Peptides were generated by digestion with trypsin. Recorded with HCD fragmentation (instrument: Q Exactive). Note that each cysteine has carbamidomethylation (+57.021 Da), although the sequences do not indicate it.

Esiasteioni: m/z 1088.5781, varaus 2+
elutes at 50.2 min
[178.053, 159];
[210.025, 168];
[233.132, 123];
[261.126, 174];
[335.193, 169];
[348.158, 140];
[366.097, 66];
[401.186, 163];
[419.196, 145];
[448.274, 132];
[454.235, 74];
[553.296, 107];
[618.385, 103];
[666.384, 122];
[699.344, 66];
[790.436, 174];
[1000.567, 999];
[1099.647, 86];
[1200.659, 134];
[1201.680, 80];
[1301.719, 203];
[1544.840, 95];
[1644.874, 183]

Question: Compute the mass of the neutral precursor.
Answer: 2175.142 Da, where the mass equals 2 times (m/z − 1.00728).

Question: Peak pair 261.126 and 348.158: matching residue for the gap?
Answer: gap=87.032; residue=serine (S); residue mass=87.032

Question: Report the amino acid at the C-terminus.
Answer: Lysine (K).

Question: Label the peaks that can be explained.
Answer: y3 +STK at 335.193, y4 +I at 448.274, y6 +AV at 618.385, y8 +GD at 790.436, y10 +PI at 1000.567, y11 +V at 1099.647, y13 +TT at 1301.719, y16 +TNQ at 1644.874, b2 +M[Oxidation]I at 261.126, b3 +S at 348.158, b4 +A at 419.196, b4-H2O at 401.186, a2 at 233.132, int PIGDAV at 553.296

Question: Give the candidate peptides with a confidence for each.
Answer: M[Oxidation]ISAITNQTTVPIGDAVISTK
Est. probability: 0.99

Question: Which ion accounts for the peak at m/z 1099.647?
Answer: At m/z 1099.647: y11, corresponding to the last 11 residues (VPIGDAVISTK), charge 1+.

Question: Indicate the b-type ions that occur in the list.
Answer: b2, b3 and b4.

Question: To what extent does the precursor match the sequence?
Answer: Using the theoretical m/z of 1088.5801, one obtains an error of -1.9 ppm.